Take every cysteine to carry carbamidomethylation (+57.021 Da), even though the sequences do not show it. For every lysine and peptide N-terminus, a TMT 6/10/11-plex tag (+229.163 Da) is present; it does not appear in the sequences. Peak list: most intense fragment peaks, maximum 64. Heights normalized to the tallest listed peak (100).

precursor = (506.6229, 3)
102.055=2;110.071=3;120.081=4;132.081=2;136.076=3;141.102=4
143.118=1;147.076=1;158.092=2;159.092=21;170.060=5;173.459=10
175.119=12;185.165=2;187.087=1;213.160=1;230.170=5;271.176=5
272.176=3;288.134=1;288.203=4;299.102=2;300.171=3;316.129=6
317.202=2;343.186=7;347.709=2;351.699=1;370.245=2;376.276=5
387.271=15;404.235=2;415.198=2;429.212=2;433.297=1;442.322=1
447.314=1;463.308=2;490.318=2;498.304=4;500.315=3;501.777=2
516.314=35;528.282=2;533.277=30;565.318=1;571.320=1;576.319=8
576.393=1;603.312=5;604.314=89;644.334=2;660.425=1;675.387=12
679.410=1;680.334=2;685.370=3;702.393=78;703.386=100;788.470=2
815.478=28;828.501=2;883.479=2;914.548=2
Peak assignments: 175.12 is y1 +R, 288.20 is y2 +L, 387.27 is y3 +V, 516.31 is y4 +E, 702.39 is y5 +W, 351.70 is y5 2+, 815.48 is y6 +I, 914.55 is y7 +V, 317.20 is b1 +S, 404.24 is b2 +S, 533.28 is b3 +E, 604.31 is b4 +A, 703.39 is b5 +V, 158.09 is y1-NH3, 271.18 is y2-NH3, 370.25 is y3-NH3, 498.30 is y4-H2O, 343.19 is y5-NH3 2+, 685.37 is b5-H2O, 576.32 is a4, 675.39 is a5, 185.17 is internal-VI-CO, 213.16 is internal-VI, 272.18 is internal-IW-CO, 288.13 is internal-WE-CO, 300.17 is internal-IW, 316.13 is internal-WE, 415.20 is internal-WEV, 429.21 is internal-IWE, 528.28 is internal-VIWE, 102.06 is Imm-E, 159.09 is Imm-W, 230.17 is tag ion
Plausible peptides:
- SSEAVIWEVLR, confident, 99%
Mods: only the fixed ones | Protein: Melanoma-associated antigen D2 (MAGED2, Q9UNF1)

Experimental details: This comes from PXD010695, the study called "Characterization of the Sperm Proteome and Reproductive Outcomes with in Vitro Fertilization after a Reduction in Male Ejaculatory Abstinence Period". Sample: Homo sapiens. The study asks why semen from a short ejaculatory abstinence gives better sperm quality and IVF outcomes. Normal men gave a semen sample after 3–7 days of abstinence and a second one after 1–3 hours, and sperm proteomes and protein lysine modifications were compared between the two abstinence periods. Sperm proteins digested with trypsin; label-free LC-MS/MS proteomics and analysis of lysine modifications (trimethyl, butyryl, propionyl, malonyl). The sample: material: sperm from semen; clinical group: normal. Proteolysis was carried out with trypsin. Mass spectrometer: Orbitrap Fusion. Fragmentation method: HCD.